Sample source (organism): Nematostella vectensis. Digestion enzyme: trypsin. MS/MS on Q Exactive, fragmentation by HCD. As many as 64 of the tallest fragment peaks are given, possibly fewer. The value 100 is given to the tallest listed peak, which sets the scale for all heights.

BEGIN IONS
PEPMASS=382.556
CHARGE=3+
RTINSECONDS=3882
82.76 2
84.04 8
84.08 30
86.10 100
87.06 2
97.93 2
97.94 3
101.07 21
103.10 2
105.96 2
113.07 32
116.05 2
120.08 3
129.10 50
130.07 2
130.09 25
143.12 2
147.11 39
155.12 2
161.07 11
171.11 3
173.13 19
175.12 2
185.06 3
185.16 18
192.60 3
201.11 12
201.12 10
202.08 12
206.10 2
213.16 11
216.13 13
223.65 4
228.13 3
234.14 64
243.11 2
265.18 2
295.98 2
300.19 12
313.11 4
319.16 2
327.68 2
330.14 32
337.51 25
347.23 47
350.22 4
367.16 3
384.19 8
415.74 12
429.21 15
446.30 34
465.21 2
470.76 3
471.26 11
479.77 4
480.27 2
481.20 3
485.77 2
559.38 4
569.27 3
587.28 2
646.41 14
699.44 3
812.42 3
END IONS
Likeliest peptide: SNQVASLVISK [very high]
Modifications: none
Chemical formula: C49H88N14O17
Intensity explained: 79%
Cleavages seen: 9 of 10
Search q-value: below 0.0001
From protein: Vitellogenin (NEMVEDRAFT_v1g205229, A7S177)
Residues: 666-676
Annotation: immonium L/I = 86.10 | y2 = 234.14 | y1-H2O = 129.10 | y3 = 347.23 | y1 = 147.11 | y4 = 446.30 | b3 = 330.14 | immonium K-NH3 = 84.08 | y1-NH3 = 130.09 | immonium Q = 101.07 | internal SL-CO = 173.13 | internal LV-CO = 185.16 | b4 = 429.21 | y6 = 646.41 | y2-H2O = 216.13 | b2 = 202.08 | internal SLV = 300.19 | internal LV = 213.16 | internal SL = 201.12 | immonium Q-NH3 = 84.04 | y4 2+ = 223.65 | b3-NH3 = 313.11 | y5 = 559.38 | y7-H2O 2+ = 350.22 | b2-NH3 = 185.06 | b6-H2O = 569.27 | internal QV = 228.13 | internal VA = 171.11 | y7-H2O = 699.44 | internal NQ = 243.11 | immonium N = 87.06 | b6 = 587.28 | internal VA-CO = 143.12